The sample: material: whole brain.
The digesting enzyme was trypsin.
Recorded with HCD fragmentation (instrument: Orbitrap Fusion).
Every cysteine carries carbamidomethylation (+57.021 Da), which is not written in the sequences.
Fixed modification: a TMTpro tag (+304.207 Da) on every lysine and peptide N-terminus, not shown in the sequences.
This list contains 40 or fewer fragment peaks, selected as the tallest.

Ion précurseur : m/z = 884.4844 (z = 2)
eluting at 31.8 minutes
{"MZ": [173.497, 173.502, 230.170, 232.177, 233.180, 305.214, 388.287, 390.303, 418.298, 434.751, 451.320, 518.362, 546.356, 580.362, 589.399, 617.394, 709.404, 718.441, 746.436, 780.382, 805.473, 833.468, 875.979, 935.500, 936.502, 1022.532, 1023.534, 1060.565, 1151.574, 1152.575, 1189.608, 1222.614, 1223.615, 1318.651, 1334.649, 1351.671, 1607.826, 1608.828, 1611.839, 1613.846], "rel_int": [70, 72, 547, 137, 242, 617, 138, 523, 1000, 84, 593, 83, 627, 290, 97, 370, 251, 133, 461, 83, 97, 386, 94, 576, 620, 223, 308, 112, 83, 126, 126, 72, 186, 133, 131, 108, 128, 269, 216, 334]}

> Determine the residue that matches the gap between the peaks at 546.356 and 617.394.
The difference is 71.038, which corresponds to alanine (A), residue mass 71.037.

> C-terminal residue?
The residue is lysine (K).

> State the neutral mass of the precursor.
Taking the proton mass 1.00728 off the m/z and then multiplying by 2 gives 1766.954 Da.

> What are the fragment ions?
ion	m/z
tag ion	305.21
a1	390.30
b1	418.30
y1	451.32
a2	518.36
b2	546.36
y2	580.36
a3	589.40
b3	617.39
y3	709.40
a4	718.44
b4	746.44
a5	805.47
b5	833.47
y5	935.50
y5 isotope	936.50
y6	1022.53
y7	1151.57
y8	1222.61

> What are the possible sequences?
LQAESPEEEK
Estimated probability: 0.99